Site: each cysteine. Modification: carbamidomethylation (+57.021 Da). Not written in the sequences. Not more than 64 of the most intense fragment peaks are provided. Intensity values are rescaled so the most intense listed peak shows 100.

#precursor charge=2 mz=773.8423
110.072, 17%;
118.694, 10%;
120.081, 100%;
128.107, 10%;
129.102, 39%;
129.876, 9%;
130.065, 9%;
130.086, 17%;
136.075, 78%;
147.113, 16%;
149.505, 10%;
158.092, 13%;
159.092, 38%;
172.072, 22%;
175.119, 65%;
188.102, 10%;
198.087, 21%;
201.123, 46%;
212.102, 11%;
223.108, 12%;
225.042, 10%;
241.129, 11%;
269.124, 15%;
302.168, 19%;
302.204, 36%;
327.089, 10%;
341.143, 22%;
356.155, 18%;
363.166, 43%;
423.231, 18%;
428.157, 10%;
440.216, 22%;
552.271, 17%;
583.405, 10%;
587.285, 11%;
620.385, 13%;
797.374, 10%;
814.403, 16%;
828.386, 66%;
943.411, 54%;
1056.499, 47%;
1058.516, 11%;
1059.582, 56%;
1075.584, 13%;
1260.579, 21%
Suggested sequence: NGDGFIDFEEFTR [confident]
Modifications: none
Elemental formula: C69H95N17O24
Share of listed intensity explained: 38%
Bond coverage: 8 of 12
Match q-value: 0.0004
Protein's organism: Phaeodactylum tricornutum
Precursor neutral mass: 1545.670 Da
Ions assigned: imm(F) at 120.081; y1-NH3 at 158.092; b2 at 172.072; y1 at 175.119; b4-NH3 at 327.089; y3 at 423.231; y4 at 552.271; y6 at 828.386; y7 at 943.411; y8 at 1056.499; y10 at 1260.579

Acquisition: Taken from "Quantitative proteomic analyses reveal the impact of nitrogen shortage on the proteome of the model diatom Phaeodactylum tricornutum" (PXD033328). The sample derives from Phaeodactylum tricornutum. Sample details: strain: Pt1 CCMP2561; material: cells; time: 7 days. Proteins were proteolysed with trypsin. Mass spectrometer: Q Exactive HF. Fragmentation method: HCD.